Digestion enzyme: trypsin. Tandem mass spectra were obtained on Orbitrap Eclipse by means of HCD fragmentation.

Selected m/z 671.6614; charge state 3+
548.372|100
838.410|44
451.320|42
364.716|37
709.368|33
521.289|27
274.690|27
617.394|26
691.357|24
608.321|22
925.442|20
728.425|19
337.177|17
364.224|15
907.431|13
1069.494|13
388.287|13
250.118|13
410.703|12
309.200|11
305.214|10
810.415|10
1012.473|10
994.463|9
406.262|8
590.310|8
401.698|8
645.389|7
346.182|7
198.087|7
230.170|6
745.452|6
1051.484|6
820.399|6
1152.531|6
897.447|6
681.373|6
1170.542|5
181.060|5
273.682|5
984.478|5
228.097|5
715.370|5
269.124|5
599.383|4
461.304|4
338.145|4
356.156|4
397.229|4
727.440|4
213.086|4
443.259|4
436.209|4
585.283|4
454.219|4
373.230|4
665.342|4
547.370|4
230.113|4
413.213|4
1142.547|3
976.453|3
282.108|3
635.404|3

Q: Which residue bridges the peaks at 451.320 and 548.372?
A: The match is proline (P): gap 97.052, residue mass 97.053.

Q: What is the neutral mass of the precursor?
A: The calculation (m/z − 1.00728) × 3 returns 2011.962 Da.

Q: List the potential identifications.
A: [TMTpro]-TDSTESSGTQS[Phospho]PK[TMTpro] (99%)

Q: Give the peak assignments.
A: internal TQ 230.113, y2^2 274.690, whole tag 305.214, y3-98^2 309.200, y4-98^2 373.230, b1 406.262, y4-18^2 413.213, y1 451.320, b2 521.289, y2 548.372, b3-18 590.310, b3 608.321, y3-98 617.394, a4 681.373, b4-18 691.357, b4 709.368, y3 715.370, y4-98 745.452, a5 810.415, b5-18 820.399, b5 838.410, a6 897.447, b6-18 907.431, b6 925.442, y6-17 984.478, b7-18 994.463, b7 1012.473, b8-18 1051.484, b8 1069.494, a9 1142.547, b9-18 1152.531, b9 1170.542

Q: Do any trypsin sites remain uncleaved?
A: No site was missed.

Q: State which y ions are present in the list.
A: y1, y2 and y3.

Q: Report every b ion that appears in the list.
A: b1, b2, b3, b4, b5, b6, b7, b8 and b9.